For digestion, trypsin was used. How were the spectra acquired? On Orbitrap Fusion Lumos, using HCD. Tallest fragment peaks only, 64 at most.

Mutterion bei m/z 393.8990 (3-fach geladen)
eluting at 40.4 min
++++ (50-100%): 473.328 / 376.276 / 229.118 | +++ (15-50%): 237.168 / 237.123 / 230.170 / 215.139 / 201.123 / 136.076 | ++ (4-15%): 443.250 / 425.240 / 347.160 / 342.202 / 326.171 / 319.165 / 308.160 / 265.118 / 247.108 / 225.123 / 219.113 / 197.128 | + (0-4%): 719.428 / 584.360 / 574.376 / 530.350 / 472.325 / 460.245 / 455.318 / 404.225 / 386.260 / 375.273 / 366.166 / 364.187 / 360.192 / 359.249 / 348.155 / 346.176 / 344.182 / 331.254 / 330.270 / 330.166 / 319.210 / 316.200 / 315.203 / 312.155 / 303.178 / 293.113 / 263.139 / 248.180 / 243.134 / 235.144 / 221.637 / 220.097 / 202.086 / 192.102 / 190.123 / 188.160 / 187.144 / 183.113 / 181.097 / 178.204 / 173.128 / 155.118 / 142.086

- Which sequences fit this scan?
  VEITYTPK[+229.1629] (99%)

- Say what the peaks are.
  Imm-Y 136.076; internal IT-CO 187.144; internal IT-H2O 197.128; a2 201.123; internal IT 215.139; internal EI-H2O 225.123; b2 229.118; cleaved tag 230.170; internal TY-CO 237.123; y2++ 237.168; internal EI 243.134; internal TY-H2O 247.108; internal TY 265.118; internal EIT-H2O 326.171; b3 342.202; internal EIT 344.182; internal TYT-H2O 348.155; y1-NH3 359.249; internal TYT 366.166; y1 376.276; b4-H2O 425.240; b4 443.250; y2-H2O 455.318; y2 473.328; y3 574.376; y4-H2O 719.428

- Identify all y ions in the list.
  y1, y2 and y3.

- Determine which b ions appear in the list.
  b2, b3 and b4.

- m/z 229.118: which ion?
  The peak at m/z 229.118 comes from b2, that is, the first 2 residues (VE), charge 1+.